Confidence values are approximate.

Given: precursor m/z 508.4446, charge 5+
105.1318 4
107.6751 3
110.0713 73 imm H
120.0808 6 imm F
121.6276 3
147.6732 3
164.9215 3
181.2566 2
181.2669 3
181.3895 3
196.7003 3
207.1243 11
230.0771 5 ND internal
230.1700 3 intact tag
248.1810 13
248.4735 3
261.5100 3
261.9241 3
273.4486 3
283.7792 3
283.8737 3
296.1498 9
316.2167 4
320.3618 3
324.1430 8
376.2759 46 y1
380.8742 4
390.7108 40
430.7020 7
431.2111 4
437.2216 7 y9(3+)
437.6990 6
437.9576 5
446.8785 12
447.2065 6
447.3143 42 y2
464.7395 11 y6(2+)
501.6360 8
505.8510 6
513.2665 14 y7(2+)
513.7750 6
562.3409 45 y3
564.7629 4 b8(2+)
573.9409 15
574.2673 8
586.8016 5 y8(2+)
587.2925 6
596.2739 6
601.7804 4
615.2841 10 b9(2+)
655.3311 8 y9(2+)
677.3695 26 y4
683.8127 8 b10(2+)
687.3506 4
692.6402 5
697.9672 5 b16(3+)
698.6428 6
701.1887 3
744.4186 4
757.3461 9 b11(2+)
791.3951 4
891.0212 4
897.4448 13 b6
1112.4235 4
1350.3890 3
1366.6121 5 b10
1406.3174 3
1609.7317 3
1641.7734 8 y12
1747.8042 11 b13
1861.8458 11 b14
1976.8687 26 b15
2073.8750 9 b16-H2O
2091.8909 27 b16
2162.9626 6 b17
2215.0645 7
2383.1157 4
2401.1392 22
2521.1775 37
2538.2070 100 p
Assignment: (+229.16)-HWTGADC(+71.04)GTHFPHNDDAK(+229.16)
Probability correct: 99%
Mods: a TMT 6/10/11-plex tag on the N-terminus, propionamide on C7 and a TMT 6/10/11-plex tag on K18
Elemental formula: C105[13C]8H162N30[15N]2O33S
Calculated monoisotopic mass: 2537.1912 Da
Matched intensity: 61%
Backbone bonds with an ion: 11 of 17
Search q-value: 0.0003
Protein's organism: Mus musculus
Residues whose order the peaks leave open: H1-D6, C7-G8

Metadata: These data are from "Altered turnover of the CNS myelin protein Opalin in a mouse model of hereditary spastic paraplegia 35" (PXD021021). The sample was obtained from Mus musculus. The sample: material: brain myelin; mixed conditions: wild type and FA2H knockout at 6, 13 and 17 months. For digestion, trypsin was used. MS used: LTQ Orbitrap Velos. The software merged each recognised isotope cluster into one peak at charge 1.